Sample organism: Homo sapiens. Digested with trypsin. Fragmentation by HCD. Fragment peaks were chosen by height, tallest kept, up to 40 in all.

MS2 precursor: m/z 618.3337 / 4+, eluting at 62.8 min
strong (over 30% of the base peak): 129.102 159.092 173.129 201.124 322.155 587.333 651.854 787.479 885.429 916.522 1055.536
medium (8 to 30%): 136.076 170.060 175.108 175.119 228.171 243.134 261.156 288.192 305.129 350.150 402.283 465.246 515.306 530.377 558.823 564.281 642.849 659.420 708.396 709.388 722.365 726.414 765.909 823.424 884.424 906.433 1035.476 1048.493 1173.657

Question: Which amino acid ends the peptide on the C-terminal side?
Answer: It is arginine (R).

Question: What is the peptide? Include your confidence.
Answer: VKLEQQVDDLEGSLEQEKKVR 0.98

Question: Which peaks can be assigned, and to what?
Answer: y_10^2 587.333; y_11^2 651.854; internal SL-28 173.129; internal SL 201.124; y_7 916.522; y_6 787.479; b_9 1055.536; y_11-18^2 642.849; y_1 175.119; y_14^2 823.424; b_6 726.414; y_4 530.377; y_12^2 708.396; y_13^2 765.909; y_3 402.283; y_10 1173.657; y_5 659.420; y_9^2 558.823; internal LE 243.134; b_6-17 709.388; y_8^2 515.306; b_2 228.171